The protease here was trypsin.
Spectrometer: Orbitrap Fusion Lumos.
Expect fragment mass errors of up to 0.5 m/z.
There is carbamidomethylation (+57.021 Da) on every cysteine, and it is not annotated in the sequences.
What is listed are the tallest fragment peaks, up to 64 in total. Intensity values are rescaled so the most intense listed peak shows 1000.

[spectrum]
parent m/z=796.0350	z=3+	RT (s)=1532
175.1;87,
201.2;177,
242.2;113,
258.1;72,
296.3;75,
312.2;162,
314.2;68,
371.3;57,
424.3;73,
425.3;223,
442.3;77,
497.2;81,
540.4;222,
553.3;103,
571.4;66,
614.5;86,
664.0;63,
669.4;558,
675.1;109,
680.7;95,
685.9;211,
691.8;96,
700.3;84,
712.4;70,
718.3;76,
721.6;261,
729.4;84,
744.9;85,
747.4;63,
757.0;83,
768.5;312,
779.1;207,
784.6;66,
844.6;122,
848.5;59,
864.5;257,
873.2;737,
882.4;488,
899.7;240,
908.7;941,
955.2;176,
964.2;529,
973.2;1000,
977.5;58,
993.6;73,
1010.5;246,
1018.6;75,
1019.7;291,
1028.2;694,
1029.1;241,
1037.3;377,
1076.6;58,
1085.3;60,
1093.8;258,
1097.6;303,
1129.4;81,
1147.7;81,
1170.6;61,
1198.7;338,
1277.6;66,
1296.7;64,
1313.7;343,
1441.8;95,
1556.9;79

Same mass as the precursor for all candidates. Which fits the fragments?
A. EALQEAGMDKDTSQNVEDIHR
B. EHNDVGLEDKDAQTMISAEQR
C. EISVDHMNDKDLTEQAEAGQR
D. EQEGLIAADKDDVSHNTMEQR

Choice A (EALQEAGMDKDTSQNVEDIHR). Matches among the b and y ions: 26 for A, 3 for B, 3 for C and 6 for D.

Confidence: almost certain
Interpreted peaks: 175.1 is y1, 201.2 is b2, 296.3 is b3-18, 312.2 is y2, 314.2 is b3, 424.3 is b4-18, 425.3 is y3, 442.3 is b4, 540.4 is y4, 553.3 is b5-18, 571.4 is b5, 614.5 is a6, 669.4 is y5, 691.8 is y18(3+), 712.4 is y12-18(2+), 721.6 is y12(2+), 729.4 is y19(3+), 768.5 is y6, 779.1 is y13(2+), 844.6 is y14(2+), 873.2 is y15(2+), 882.4 is y7, 899.7 is y16-18(2+), 908.7 is y16(2+), 964.2 is y17-18(2+), 973.2 is y17(2+), 993.6 is y8-17, 1010.5 is y8, 1028.2 is y18-18(2+), 1037.3 is y18(2+), 1093.8 is y19(2+), 1097.6 is y9, 1129.4 is y20(2+), 1170.6 is b11-18, 1198.7 is y10, 1296.7 is y11-17, 1313.7 is y11, 1441.8 is y12, 1556.9 is y13